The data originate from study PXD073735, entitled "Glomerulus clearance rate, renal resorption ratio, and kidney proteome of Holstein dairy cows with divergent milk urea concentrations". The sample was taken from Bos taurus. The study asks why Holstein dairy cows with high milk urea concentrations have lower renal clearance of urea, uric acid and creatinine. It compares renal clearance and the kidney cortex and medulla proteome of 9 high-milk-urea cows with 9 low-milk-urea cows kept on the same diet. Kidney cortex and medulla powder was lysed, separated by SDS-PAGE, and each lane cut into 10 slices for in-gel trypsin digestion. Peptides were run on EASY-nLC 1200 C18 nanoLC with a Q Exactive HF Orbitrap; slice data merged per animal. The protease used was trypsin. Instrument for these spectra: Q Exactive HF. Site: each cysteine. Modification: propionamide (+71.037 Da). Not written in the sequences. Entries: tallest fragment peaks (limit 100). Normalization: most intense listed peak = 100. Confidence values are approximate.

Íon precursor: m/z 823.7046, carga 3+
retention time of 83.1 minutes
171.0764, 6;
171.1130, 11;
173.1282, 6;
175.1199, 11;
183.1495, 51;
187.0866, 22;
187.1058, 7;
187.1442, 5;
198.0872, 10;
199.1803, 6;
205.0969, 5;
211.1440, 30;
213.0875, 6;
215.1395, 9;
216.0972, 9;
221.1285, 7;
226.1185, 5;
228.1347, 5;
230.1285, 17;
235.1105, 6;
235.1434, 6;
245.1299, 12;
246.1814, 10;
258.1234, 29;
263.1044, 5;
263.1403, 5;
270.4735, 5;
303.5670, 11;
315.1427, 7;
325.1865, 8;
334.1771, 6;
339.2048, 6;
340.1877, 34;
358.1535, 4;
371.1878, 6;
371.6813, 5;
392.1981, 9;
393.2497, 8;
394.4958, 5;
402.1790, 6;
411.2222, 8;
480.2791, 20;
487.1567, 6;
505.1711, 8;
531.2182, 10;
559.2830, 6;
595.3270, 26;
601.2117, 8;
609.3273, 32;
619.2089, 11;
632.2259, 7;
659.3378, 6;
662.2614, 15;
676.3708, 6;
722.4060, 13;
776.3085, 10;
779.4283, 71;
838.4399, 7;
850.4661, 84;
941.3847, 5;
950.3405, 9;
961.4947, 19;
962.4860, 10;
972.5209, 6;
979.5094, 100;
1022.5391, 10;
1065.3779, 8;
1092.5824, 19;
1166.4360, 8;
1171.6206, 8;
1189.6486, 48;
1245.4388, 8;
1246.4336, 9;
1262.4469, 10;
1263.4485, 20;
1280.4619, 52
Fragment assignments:
ion	m/z
y2	246.1814
y3	393.2497
y4	480.2791
y5	609.3273
y6	722.4060
y7	779.4283
y8	850.4661
y9	979.5094
y10	1092.5824
y11	1189.6486
y11^2	595.3270
b2	258.1234
b3	315.1427
b4	402.1790
b5	531.2182
b6	662.2614
b7	776.3085
b8	950.3405
b9	1065.3779
b10	1166.4360
b11	1280.4619
y9-18	961.4947
y9-17	962.4860
y11-18	1171.6206
b11-18	1262.4469
b11-17	1263.4485
a2	230.1285
int GL	171.1130
int PL-28	183.1495
int TN-18	198.0872
int PL	211.1440
int TN	216.0972
int NPL	325.1865
int SFV	334.1771
int PLE	340.1877
int PLEA	411.2222
int NCDT	505.1711
Sequence: AWGSEMNCDTNPLEAGLESFVK
Conf.: 99%
PTMs: only the fixed ones
Chemical formula: C106H161N27O37S2
Theoretical neutral mass: 2468.0988 Da
Intensity explained: 75%
Backbone bonds with an ion: 19 of 21
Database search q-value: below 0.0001
From protein: Dimethylglycine dehydrogenase (DMGDH, F1MDJ6)
Protein's organism: Bos taurus